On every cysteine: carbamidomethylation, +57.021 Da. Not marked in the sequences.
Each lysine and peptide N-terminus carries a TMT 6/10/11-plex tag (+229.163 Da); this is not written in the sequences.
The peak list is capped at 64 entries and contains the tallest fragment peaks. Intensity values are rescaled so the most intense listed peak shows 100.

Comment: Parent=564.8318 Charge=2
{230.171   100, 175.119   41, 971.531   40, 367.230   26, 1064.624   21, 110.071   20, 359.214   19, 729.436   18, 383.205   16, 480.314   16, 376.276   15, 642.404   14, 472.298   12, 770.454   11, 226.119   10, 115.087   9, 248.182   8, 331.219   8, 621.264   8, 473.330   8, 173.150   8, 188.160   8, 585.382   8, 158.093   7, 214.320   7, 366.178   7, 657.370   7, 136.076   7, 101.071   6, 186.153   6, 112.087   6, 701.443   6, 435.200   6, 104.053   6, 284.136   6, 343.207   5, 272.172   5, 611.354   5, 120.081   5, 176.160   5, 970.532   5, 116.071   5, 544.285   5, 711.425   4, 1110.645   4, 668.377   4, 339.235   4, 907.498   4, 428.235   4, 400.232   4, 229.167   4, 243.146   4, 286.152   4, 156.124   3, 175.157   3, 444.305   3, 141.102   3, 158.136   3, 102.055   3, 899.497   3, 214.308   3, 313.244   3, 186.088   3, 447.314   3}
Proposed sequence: EILGSPQR, almost certain, 99%
Mods: only the fixed ones
Chemical formula: C46[13C]4H86N13[15N]O15
Explained intensity: 48%
Bonds covered: 6 of 7
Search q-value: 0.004
Protein: Brefeldin A-inhibited guanine nucleotide-exchange protein 3 (ARFGEF3, Q5TH69)
Residues: 368-375
Observed mass: 1127.649 Da
Residues the ladder does not order: P6-Q7
Labelled peaks: {"101.071": "imm. Q", "102.055": "imm. E", "112.087": "imm. R-NH3", "158.093": "y1-NH3", "175.119": "y1", "230.171": "whole tag", "286.152": "y2-NH3", "331.219": "a1", "359.214": "b1", "383.205": "y3-NH3", "400.232": "y3", "444.305": "a2", "472.298": "b2", "544.285": "y5", "585.382": "b3", "642.404": "b4", "657.370": "y6", "701.443": "a5", "711.425": "b5-H2O", "729.436": "b5", "770.454": "y7"}

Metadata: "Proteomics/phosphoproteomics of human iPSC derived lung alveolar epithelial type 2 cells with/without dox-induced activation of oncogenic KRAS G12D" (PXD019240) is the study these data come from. Sample organism: Homo sapiens. Sample conditions: strain: iPSC line with NKX2-1 GFP and SFTPC tdTomato reporters; material: iPSC-derived alveolar epithelial type 2 cells; genotype: doxycycline-inducible KRAS G12D in AAVS1; extract: whole proteome; tmt mix: doxycycline vs vehicle. Digest: trypsin. Instrument used: Q Exactive HF-X. Fragments with a clear isotope pattern were recalculated as singly charged ions.